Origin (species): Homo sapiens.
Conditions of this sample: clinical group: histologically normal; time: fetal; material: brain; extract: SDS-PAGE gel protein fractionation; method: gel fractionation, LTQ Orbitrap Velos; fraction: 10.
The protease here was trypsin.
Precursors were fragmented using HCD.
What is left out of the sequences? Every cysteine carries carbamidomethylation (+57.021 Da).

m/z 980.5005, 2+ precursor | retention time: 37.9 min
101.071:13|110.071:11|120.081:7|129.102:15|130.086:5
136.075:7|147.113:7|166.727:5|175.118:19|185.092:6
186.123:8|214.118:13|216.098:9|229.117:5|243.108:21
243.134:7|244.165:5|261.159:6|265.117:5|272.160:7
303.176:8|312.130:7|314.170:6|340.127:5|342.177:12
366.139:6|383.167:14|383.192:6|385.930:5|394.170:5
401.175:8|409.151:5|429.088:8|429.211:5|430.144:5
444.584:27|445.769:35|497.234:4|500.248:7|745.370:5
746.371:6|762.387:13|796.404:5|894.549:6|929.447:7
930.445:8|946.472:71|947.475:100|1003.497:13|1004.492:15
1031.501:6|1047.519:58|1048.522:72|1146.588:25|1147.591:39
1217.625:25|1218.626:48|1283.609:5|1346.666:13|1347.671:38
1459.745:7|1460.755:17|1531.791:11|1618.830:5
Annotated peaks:
ion	m/z
y1 +R	175.118
y2 +Q	303.176
y8	947.475
y9 +T	1048.522
y10 +V	1147.591
y11 +A	1218.626
y12 +E	1347.671
y13 +L	1460.755
y14 +A	1531.791
y15 +S	1618.830
b2 +VN	214.118
b3 +Q	342.177
b4 +S	429.211
b5 +A	500.248
y6-H2O	745.370
y8-H2O	929.447
y8-NH3	930.445
y9-NH3	1031.501
b8-NH3	796.404
a2	186.123
imm(Q)	101.071
imm(F)	120.081
What it could be:
1) VNQSALEAVTPSPSFQ[Deamidated]QR: 70%
2) VNQSALEAVTPSPSFQQ[Deamidated]R: 15%
Protein match: DCC-interacting protein 13-alpha (APPL1, Q9UKG1)